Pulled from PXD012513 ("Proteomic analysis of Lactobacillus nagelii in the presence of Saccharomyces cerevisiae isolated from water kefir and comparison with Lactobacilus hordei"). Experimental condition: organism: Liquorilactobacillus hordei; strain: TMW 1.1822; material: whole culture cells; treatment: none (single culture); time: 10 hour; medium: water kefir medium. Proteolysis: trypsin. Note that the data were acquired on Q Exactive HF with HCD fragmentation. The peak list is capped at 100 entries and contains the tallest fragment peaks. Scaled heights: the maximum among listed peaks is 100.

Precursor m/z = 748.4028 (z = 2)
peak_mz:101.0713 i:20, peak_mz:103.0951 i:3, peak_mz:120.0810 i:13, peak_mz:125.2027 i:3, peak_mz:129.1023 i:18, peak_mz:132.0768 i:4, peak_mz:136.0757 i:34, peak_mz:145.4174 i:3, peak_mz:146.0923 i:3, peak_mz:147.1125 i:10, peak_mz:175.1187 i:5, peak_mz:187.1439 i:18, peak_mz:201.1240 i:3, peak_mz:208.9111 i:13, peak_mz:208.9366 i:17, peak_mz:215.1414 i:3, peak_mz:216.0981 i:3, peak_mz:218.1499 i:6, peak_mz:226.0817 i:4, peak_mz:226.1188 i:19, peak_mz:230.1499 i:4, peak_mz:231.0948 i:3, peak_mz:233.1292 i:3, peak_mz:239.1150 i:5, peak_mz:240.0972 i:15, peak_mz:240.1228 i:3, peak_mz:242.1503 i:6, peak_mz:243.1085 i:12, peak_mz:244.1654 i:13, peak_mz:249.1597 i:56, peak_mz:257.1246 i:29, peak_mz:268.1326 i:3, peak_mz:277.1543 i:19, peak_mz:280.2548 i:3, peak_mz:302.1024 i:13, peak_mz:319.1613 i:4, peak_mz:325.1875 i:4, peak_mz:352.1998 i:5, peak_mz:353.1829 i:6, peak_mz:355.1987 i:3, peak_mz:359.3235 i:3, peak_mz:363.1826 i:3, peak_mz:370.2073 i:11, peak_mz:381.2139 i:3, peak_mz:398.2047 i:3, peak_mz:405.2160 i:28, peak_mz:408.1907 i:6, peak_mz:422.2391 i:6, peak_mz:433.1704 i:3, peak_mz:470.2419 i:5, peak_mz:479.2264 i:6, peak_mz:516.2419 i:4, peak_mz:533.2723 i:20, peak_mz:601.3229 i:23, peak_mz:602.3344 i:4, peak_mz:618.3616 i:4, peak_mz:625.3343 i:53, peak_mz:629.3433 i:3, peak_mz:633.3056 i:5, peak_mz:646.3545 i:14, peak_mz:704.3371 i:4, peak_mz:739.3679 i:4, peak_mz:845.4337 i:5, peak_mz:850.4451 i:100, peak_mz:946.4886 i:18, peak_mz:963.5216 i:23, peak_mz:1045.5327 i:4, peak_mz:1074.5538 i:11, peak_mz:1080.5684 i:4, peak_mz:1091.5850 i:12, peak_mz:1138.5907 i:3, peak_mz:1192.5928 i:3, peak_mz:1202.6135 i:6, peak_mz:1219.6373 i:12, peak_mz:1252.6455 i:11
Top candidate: YIQQLPQPFYAK, 0.80 or YLQQLPQPFYAK, 0.20
These differ only by I and L, which have the same mass.
Annotation under the best match:
- 101.0713: Imm-Q
- 120.0810: Imm-F
- 129.1023: y1-H2O
- 136.0757: Imm-Y
- 147.1125: y1
- 201.1240: y2-NH3
- 218.1499: y2
- 226.1188: internal-PQ
- 242.1503: internal-IQ
- 249.1597: a2
- 257.1246: internal-QQ
- 277.1543: b2
- 370.2073: internal-IQQ
- 381.2139: y3
- 405.2160: b3
- 408.1907: internal-PFY
- 470.2419: internal-PQPF
- 479.2264: internal-PFYA
- 516.2419: b4-NH3
- 533.2723: b4
- 618.3616: a5
- 625.3343: y5
- 633.3056: internal-PQPFY
- 646.3545: b5
- 704.3371: internal-PQPFYA
- 850.4451: y7
- 963.5216: y8
- 1074.5538: y9-NH3
- 1091.5850: y9
- 1202.6135: y10-NH3
- 1219.6373: y10